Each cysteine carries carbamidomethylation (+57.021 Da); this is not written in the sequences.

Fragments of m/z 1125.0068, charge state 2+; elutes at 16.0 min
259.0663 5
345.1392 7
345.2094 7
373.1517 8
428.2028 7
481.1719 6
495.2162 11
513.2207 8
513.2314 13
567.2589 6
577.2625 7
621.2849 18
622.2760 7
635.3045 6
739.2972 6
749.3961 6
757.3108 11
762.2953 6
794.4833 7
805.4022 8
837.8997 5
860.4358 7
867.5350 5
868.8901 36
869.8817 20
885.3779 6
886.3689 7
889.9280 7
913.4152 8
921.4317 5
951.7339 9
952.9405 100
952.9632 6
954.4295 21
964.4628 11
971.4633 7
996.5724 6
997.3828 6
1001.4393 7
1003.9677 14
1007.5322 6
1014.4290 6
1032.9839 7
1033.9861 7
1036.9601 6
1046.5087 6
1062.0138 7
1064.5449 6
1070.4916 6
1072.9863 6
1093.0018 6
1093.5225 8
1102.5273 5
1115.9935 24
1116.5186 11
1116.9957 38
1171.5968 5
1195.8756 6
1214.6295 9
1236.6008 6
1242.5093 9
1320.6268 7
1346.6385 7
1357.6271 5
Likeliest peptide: DAGTPAPM(ox)QEGNGTTAIM(ox)ETPK (90%)
Calculated monoisotopic mass: 2247.9988 Da
Share of listed intensity explained: 46%
Protein match: Proliferation marker protein Ki-67 (Mki67, E9PVX6)
Location: 1276-1297
Precursor neutral mass: 2247.999 Da
Order not shown by the fragments: D1-T4, P5-A6, P7-M8, G11-N12, A16-I17, M18-E19, T20-K22
Ions assigned:
259.0663 5 unassigned
345.1392 7 b4+
345.2094 7 y3+
373.1517 8 int PM(ox)Q
428.2028 7 unassigned
481.1719 6 unassigned
495.2162 11 b6-H2O+
513.2207 8 unassigned
513.2314 13 b6+
567.2589 6 unassigned
577.2625 7 unassigned
621.2849 18 y5+
622.2760 7 unassigned
635.3045 6 unassigned
739.2972 6 b8-H2O+
749.3961 6 unassigned
757.3108 11 b8+
762.2953 6 unassigned
794.4833 7 unassigned
805.4022 8 y7+
837.8997 5 unassigned
860.4358 7 unassigned
867.5350 5 unassigned
868.8901 36 y16++
869.8817 20 unassigned
885.3779 6 b9+
886.3689 7 unassigned
889.9280 7 unassigned
913.4152 8 unassigned
921.4317 5 unassigned
951.7339 9 unassigned
952.9405 100 y18++
952.9632 6 unassigned
954.4295 21 unassigned
964.4628 11 unassigned
971.4633 7 unassigned
996.5724 6 unassigned
997.3828 6 b10-NH3+
1001.4393 7 unassigned
1003.9677 14 unassigned
1007.5322 6 unassigned
1014.4290 6 b10+
1032.9839 7 unassigned
1033.9861 7 unassigned
1036.9601 6 unassigned
1046.5087 6 y10-H2O+
1062.0138 7 unassigned
1064.5449 6 y10+
1070.4916 6 unassigned
1072.9863 6 unassigned
1093.0018 6 p-CH4SO++
1093.5225 8 unassigned
1102.5273 5 unassigned
1115.9935 24 p-H2O++
1116.5186 11 unassigned
1116.9957 38 unassigned
1171.5968 5 y12-CH4SO+
1195.8756 6 unassigned
1214.6295 9 unassigned
1236.6008 6 unassigned
1242.5093 9 b13+
1320.6268 7 unassigned
1346.6385 7 y13-H2O+
1357.6271 5 unassigned

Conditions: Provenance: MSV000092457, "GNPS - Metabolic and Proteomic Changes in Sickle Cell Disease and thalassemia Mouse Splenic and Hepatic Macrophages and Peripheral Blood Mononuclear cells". organism=Mus musculus. Conditions of this sample: material: spleen macrophages; health: beta-thalassemia; genotype: Hbbth3/+ (heterozygous beta1/beta2 globin deletion). Proteins were digested with trypsin. Spectrometer: timsTOF Pro 2.